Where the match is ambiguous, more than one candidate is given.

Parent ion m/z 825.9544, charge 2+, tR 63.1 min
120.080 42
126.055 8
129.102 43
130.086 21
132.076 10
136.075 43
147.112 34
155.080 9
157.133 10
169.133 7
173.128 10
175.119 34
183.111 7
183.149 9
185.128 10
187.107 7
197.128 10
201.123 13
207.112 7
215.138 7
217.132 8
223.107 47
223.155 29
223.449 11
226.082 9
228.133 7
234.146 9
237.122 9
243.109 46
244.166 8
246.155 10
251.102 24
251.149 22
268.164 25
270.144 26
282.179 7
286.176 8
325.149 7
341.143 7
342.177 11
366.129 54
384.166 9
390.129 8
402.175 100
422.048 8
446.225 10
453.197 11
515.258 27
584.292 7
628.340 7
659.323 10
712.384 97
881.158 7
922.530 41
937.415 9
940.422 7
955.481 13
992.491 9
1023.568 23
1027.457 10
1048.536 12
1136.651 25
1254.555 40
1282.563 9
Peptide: TYHILTPLPPEELK
How sure: 0.90
PTMs: none | Chemical formula: C78H123N17O22 | Bonds covered: 5 of 13 | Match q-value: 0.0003 | From protein: Polynucleotide 5'-hydroxyl-kinase NOL9 (Nol9, Q3TZX8) | Protein positions: 637-650 | Protein's organism: Mus musculus | Precursor neutral mass: 1649.894 Da | Stretches of unproven order: T1-H3, T6-L8, P9-L13
Assignments: 147.112 y1 +K, 712.384 y6, 1023.568 y9 +TPL, 1136.651 y10 +L, 402.175 b3 +TYH, 515.258 b4 +I, 628.340 b5 +L, 129.102 y1-H2O, 130.086 y1-NH3, 384.166 b3-H2O, 237.122 a2, 453.197 internal PPEE, 136.075 immonium Y

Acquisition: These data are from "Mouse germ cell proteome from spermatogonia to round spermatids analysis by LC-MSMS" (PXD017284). The sample is from Mus musculus. Protein cleavage by trypsin. The measurements used Q Exactive HF as the mass spectrometer and HCD for fragmentation.